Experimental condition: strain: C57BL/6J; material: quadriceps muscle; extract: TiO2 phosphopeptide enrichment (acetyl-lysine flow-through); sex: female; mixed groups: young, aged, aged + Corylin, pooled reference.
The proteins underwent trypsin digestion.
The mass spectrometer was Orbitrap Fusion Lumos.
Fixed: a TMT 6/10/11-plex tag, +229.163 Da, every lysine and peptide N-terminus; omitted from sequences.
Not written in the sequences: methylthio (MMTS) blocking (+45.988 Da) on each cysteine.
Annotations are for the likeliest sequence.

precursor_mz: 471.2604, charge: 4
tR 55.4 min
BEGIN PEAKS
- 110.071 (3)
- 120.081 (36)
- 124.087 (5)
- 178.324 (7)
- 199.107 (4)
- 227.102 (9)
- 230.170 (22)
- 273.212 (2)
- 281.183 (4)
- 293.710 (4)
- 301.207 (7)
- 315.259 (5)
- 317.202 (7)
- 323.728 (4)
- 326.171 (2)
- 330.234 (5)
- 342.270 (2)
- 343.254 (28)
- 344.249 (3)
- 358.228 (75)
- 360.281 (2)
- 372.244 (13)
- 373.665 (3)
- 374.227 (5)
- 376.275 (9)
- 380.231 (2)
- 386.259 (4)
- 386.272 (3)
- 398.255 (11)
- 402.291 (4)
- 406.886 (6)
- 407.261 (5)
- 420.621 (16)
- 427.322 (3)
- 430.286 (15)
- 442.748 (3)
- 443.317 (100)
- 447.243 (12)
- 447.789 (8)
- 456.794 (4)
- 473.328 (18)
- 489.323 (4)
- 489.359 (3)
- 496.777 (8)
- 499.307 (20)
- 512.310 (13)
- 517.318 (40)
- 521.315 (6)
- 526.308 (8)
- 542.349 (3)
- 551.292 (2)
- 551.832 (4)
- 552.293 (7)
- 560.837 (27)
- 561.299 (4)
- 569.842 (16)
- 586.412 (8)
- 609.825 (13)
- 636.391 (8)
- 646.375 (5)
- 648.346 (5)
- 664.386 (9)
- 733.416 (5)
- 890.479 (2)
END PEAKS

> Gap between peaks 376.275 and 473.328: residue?
gap=97.053; residue=proline (P); residue mass=97.053

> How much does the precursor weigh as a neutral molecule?
From (m/z − 1.00728) × 4 we get 1881.012 Da.

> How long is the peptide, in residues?
12 residues long.

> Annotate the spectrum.
immonium F 120.081
internal PE-CO 199.107
internal PE 227.102
whole tag 230.170
b1 317.202
internal PEV 326.171
y1 376.275
y5-H3PO4(2+) 398.255
a2 402.291
y8(3+) 406.886
b2 430.286
y5(2+) 447.243
y6-H3PO4(2+) 447.789
y2 473.328
a3 489.323
y6(2+) 496.777
b3-H2O 499.307
y7-H3PO4(2+) 512.310
b3 517.318
y3-H3PO4 542.349
y7-H2O(2+) 552.293
y8-H3PO4(2+) 560.837
y7(2+) 561.299
y8(2+) 609.825
a4 636.391
b4-H2O 646.375
b4 664.386
b6 890.479

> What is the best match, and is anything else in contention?
SISFPEVPRS(+79.97)PK
ID confidence: almost certain, 99%

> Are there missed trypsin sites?
Missed cleavages: 1; C-terminal to R9.

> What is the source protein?
Supervillin (Svil, Q8K4L3), residues 218 to 229.

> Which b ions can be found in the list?
b1, b2, b3, b4 and b6.

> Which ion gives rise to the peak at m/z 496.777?
The peak at m/z 496.777 comes from y6(2+), that is, the last 6 residues (VPRSPK), charge 2+.